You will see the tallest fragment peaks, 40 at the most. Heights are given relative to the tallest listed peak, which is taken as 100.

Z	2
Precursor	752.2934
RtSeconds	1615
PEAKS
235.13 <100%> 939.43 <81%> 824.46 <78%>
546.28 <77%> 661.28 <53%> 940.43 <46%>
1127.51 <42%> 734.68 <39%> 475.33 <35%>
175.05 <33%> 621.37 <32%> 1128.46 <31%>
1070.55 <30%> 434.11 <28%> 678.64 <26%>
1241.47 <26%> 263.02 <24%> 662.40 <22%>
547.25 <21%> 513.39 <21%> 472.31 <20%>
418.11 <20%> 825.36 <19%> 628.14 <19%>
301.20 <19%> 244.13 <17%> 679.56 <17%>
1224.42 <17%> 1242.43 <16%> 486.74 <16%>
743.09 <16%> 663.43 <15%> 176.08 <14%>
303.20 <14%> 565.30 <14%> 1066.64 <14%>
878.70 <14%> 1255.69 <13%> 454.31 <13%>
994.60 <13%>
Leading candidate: DFNGMDYDAGQDR
Estimated probability: 0.99
PTMs: none | Theoretical neutral mass: 1502.5732 Da | Mass error: -0.6 ppm | Share of listed intensity explained: 70% | Backbone bonds with an ion: 10 of 12 | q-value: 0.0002 | Protein: Extracellular solute-binding protein family 1 (Ccel_1025, B8I9C7) | Neutral mass: 1502.572 Da
Assigned peaks: 175.05 y1 | 235.13 a2 | 263.02 b2 | 418.11 y3 | 434.11 b4 | 475.33 y4 | 546.28 y5 | 565.30 b5 | 621.37 y11++ | 661.28 y6 | 662.40 y6 isotope | 743.09 prec-H2O++ | 824.46 y7 | 939.43 y8 | 940.43 y8 isotope | 1070.55 y9 | 1127.51 y10 | 1128.46 y10 isotope | 1224.42 y11-NH3 | 1241.47 y11 | 1242.43 y11 isotope

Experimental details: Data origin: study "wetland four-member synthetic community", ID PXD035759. Sample conditions: organism: Ruminiclostridium cellulolyticum + Desulfovibrio vulgaris + Methanospirillum hungatei + Methanosaeta concilii; strain: H10 + Hildenborough + JF-1 + GP6; material: cells (quad-culture cell pellet); medium: modified VM medium with 10 g/L cellulose. The digesting enzyme was trypsin. Tandem mass spectra were obtained on LTQ Orbitrap Elite by means of HCD fragmentation. Expect fragment mass errors of up to 0.5 m/z.